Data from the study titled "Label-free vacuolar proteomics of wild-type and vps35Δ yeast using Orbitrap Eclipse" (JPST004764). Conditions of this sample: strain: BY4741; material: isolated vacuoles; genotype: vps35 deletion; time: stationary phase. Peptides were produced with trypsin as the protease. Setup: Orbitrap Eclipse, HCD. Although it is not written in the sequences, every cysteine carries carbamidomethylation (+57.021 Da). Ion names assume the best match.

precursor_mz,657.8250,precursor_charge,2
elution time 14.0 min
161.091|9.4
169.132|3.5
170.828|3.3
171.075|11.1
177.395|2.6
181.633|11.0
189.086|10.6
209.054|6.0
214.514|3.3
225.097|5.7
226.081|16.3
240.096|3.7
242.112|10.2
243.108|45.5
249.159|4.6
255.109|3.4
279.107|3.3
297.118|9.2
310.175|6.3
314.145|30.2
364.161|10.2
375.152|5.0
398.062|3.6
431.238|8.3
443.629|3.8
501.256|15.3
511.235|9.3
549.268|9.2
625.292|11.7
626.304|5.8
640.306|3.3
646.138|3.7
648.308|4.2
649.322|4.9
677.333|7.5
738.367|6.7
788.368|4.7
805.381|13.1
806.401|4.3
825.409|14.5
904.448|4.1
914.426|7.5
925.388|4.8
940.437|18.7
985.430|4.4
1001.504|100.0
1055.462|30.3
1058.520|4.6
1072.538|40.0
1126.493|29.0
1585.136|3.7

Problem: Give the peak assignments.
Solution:
m/z 549.268: y4
m/z 677.333: y5 +Q
m/z 805.381: y6 +Q
m/z 904.448: y7 +V
m/z 1001.504: y8 +P
m/z 501.256: y8^2
m/z 1072.538: y9 +A
m/z 243.108: b2 +NQ
m/z 314.145: b3 +A
m/z 1055.462: b9
m/z 225.097: b2-H2O
m/z 226.081: b2-NH3
m/z 297.118: b3-NH3

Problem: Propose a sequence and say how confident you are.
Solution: NQAPVQQECLK
Confidence: very high
Could also be: nothing close
Probable co-eluting peptide: STADDSLNNSYK [z=2] - b2 189.086, y2 310.175, b4 375.152, y5 625.292, y7 825.409, y8 940.437, y10 1126.493